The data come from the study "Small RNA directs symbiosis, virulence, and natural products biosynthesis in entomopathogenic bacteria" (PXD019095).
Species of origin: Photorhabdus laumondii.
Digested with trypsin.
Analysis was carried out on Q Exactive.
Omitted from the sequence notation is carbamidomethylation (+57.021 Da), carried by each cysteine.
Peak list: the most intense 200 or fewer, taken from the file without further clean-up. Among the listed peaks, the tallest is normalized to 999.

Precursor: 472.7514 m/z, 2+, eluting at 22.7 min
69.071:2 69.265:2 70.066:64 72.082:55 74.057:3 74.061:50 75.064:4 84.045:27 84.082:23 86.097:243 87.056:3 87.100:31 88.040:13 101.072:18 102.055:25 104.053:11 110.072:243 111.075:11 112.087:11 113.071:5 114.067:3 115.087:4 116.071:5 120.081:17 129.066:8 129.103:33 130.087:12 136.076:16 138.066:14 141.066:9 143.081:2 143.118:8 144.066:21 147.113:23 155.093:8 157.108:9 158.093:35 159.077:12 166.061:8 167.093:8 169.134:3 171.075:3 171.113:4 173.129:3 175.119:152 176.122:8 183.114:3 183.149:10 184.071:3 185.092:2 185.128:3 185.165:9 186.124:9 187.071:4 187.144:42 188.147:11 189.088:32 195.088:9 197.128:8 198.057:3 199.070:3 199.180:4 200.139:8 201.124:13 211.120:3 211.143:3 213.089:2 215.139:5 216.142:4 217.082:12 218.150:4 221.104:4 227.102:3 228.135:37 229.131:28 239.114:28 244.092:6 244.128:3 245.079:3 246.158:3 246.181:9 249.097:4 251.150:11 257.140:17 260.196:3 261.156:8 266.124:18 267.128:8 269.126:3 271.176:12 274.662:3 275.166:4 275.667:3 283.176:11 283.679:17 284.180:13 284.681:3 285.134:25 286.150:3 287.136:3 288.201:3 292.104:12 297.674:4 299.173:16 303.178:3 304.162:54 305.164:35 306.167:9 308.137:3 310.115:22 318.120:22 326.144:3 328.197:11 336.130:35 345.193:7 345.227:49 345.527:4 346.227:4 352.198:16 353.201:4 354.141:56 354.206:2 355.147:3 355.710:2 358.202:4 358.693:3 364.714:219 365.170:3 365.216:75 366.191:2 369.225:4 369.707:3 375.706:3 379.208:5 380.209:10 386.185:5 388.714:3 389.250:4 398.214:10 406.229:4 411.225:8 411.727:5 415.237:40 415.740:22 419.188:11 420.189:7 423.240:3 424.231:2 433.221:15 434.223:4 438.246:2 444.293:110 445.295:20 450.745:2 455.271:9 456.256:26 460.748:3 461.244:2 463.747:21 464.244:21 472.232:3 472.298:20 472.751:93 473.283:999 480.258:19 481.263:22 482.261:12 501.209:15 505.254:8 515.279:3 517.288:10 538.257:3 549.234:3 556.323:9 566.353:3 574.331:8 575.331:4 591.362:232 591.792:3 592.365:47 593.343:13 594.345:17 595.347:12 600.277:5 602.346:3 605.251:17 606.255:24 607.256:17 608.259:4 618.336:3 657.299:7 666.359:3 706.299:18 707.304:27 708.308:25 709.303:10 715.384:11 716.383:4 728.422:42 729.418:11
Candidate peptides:
* DTHFVGIR (prob. 0.99)
PTMs: none
Precursor error: +0.7 ppm
Intensity explained: 49%
Bonds covered: 7 of 7
From protein: D-3-phosphoglycerate dehydrogenase (serA, A0A6L9JLX6)
Protein positions: 53-60
Species: Photorhabdus laumondii
Observed mass: 943.488 Da
Explained peaks:
* 175.12 = y1
* 288.20 = y2
* 345.23 = y3
* 444.29 = y4
* 591.36 = y5
* 728.42 = y6
* 364.71 = y6(2+)
* 415.24 = y7(2+)
* 217.08 = b2
* 354.14 = b3
* 501.21 = b4
* 600.28 = b5
* 657.30 = b6
* 157.11 = y1-18
* 158.09 = y1-17
* 271.18 = y2-17
* 328.20 = y3-17
* 574.33 = y5-17
* 406.23 = y7-18(2+)
* 199.07 = b2-18
* 336.13 = b3-18
* 88.04 = a1
* 189.09 = a2
* 326.14 = a3
* 463.75 = p-18(2+)
* 472.75 = p(2+)
* 143.12 = int(GI-28)
* 171.11 = int(GI)
* 211.12 = int(TH-28)
* 221.10 = int(TH-18)
* 239.11 = int(TH)
* 257.14 = int(HF-28)
* 285.13 = int(HF)
* 304.16 = int(FVG)
* 386.19 = int(THF)
* 72.08 = imm V
* 74.06 = imm T
* 86.10 = imm L/I
* 110.07 = imm H
* 112.09 = imm R-17
* 120.08 = imm F
* 75.06 = imm T isotope
* 87.10 = imm L/I isotope
* 111.08 = imm H isotope
* 176.12 = y1 isotope
* 346.23 = y3 isotope
* 355.15 = b3 isotope
* 365.22 = y6(2+) isotope
* 415.74 = y7(2+) isotope
* 445.30 = y4 isotope
* 464.24 = p-18(2+) isotope
* 575.33 = y5-17 isotope
* 592.37 = y5 isotope
* 729.42 = y6 isotope